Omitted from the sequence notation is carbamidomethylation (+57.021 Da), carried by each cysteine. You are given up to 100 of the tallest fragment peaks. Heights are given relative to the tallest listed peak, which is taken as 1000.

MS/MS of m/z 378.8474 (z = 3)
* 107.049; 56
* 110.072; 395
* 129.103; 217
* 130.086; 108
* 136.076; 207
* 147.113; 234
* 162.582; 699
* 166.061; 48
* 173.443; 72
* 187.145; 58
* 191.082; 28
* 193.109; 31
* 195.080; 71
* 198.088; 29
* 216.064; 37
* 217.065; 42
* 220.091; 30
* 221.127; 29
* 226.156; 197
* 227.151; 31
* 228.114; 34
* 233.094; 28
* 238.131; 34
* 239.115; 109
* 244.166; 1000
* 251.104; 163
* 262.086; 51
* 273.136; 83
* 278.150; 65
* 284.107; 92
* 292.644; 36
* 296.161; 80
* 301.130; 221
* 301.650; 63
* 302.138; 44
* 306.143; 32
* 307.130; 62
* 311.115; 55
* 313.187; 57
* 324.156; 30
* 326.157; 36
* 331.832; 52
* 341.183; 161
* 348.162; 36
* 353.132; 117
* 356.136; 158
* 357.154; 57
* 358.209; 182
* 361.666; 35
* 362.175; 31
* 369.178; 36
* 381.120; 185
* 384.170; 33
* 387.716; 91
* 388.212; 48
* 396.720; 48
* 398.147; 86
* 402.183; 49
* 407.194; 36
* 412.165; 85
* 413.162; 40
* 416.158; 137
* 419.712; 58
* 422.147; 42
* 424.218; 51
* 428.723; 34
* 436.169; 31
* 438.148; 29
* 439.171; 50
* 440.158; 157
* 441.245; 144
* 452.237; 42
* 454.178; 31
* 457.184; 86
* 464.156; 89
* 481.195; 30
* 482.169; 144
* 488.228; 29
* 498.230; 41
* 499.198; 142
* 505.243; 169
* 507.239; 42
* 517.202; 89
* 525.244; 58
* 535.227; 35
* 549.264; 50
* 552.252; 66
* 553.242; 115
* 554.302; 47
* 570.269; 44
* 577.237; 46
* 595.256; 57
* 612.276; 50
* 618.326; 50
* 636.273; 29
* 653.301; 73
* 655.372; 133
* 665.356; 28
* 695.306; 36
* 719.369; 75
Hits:
* N[Deamidated]YHTLM[Oxidation]NPK (high, 98%)
Mods: deamidation on N1 and oxidation on M6
Calculated mass: 1133.5175 Da
Error: +2.5 ppm
Backbone bonds with an ion: 7 of 8
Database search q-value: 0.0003
Taxon: Fusobacterium nucleatum
Neutral mass: 1133.520 Da
Stretches of unproven order: N1-Y2
What each peak is: 147.11 [y1], 244.17 [y2], 358.21 [y3], 505.24 [y4], 618.33 [y5], 719.37 [y6], 428.72 [y7 2+], 416.16 [b3], 517.20 [b4], 129.10 [y1-H2O], 130.09 [y1-NH3], 226.16 [y2-H2O], 341.18 [y3-NH3], 441.25 [y4-CH4SO], 396.72 [y7-CH4SO 2+], 419.71 [y7-H2O 2+], 398.15 [b3-H2O], 499.20 [b4-H2O], 612.28 [b5-H2O], 307.13 [b5-NH3 2+], 251.10 [a2], 362.18 [TLM[Oxidation] internal], 110.07 [H immonium], 136.08 [Y immonium]

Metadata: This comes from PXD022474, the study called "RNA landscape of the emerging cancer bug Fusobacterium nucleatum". The material is from Fusobacterium nucleatum subsp. nucleatum ATCC 23726. Conditions of this sample: strain: ATCC 23726. Enzymatic digestion was performed using trypsin. Fragmentation: HCD; instrument: Orbitrap Fusion.